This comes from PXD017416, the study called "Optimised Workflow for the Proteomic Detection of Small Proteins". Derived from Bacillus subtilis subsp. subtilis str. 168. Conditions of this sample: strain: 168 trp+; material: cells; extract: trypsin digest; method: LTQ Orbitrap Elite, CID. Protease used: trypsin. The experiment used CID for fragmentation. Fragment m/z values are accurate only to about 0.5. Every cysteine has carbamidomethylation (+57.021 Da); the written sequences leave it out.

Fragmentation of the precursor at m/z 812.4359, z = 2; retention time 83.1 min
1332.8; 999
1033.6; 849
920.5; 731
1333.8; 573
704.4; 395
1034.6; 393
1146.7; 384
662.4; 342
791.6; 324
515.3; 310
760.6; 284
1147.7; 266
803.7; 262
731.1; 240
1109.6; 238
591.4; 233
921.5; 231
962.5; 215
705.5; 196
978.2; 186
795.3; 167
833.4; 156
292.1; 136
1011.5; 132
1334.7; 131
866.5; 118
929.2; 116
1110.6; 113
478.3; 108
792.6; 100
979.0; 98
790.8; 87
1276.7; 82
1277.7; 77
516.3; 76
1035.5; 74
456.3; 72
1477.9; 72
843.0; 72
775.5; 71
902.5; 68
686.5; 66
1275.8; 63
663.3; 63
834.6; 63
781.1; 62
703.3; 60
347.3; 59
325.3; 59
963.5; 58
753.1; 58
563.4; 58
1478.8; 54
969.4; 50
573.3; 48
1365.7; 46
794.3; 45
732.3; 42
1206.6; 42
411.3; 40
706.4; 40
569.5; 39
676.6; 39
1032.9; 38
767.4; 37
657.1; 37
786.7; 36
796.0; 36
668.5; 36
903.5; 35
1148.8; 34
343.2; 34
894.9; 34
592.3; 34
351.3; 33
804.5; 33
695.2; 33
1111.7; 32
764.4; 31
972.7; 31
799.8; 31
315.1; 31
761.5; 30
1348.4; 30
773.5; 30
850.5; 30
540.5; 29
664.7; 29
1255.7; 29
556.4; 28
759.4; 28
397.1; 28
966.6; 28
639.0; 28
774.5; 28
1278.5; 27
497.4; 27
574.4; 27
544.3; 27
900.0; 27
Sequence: YKGEIIEEFPASLK
Chance of being right: 0.99
PTMs: none; Molecular formula: C76H118N16O23; Explained intensity: 72%; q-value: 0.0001; Organism: Bacillus subtilis; Observed mass: 1622.857 Da; Residues the ladder does not order: S12-L13
Ions assigned:
* 292.1 = b2
* 347.3 = y3
* 478.3 = b4
* 497.4 = y5-H2O
* 515.3 = y5
* 516.3 = y5 iso1
* 563.4 = a5
* 573.3 = b5-H2O
* 591.4 = b5
* 592.3 = b5 iso1
* 662.4 = y6
* 663.3 = y6 iso1
* 686.5 = b6-H2O
* 704.4 = b6
* 705.5 = b6 iso1
* 731.1 = y13(2+)
* 773.5 = y7-H2O
* 791.6 = y7
* 792.6 = y7 iso1
* 803.7 = prec-H2O(2+)
* 833.4 = b7
* 834.6 = b7 iso1
* 902.5 = y8-H2O
* 920.5 = y8
* 921.5 = y8 iso1
* 962.5 = b8
* 963.5 = b8 iso1
* 1033.6 = y9
* 1034.6 = y9 iso1
* 1109.6 = b9
* 1110.6 = b9 iso1
* 1146.7 = y10
* 1147.7 = y10 iso1
* 1206.6 = b10
* 1275.8 = y11
* 1332.8 = y12
* 1333.8 = y12 iso1
* 1477.9 = b13
* 1478.8 = b13 iso1